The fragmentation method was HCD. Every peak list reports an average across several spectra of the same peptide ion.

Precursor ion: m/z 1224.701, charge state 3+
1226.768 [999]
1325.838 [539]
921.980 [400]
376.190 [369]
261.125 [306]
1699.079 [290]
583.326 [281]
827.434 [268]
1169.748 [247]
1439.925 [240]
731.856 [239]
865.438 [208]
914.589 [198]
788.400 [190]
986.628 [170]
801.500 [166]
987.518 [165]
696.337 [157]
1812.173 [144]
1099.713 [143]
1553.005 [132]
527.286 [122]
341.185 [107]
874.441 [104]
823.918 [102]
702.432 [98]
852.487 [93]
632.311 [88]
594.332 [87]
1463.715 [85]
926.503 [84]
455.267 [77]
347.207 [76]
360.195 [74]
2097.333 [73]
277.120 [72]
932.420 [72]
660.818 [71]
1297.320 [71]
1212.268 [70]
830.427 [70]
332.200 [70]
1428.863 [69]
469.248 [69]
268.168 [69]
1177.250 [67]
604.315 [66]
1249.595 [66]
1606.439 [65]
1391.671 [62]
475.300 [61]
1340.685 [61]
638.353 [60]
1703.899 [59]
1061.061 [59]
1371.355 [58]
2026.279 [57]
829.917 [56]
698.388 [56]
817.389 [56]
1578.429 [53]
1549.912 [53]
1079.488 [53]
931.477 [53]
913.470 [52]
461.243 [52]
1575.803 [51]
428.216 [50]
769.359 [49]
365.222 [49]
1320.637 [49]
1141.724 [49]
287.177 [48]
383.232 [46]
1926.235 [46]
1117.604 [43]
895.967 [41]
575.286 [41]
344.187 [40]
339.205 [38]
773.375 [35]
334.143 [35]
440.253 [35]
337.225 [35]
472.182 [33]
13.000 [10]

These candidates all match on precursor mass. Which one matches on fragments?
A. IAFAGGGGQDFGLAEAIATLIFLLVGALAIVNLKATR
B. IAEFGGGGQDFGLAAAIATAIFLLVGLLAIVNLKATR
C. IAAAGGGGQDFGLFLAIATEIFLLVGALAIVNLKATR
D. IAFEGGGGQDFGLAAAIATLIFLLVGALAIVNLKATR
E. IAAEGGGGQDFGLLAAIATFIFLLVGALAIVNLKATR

IAFEGGGGQDFGLAAAIATLIFLLVGALAIVNLKATR, labeled D. Matched b and y fragment ions: 17 for A, 20 for B, 10 for C, 26 for D and 10 for E.

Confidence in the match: 0.99
Peak identities:
332.200	b3
334.143	FEG internal
347.207	y3
461.243	b4
475.300	y4
575.286	b6
604.315	a7
632.311	b7
702.432	y6
801.500	y7
817.389	b9
914.589	y8
932.420	b10
1079.488	b11
1169.748	y11
1212.268	y24++
1226.768	y12
1249.595	b13
1297.320	y26++
1320.637	b14
1325.838	y13
1391.671	b15
1575.803	b17
1606.439	y33++
1699.079	y16
1812.173	y17
2026.279	y19
2097.333	y20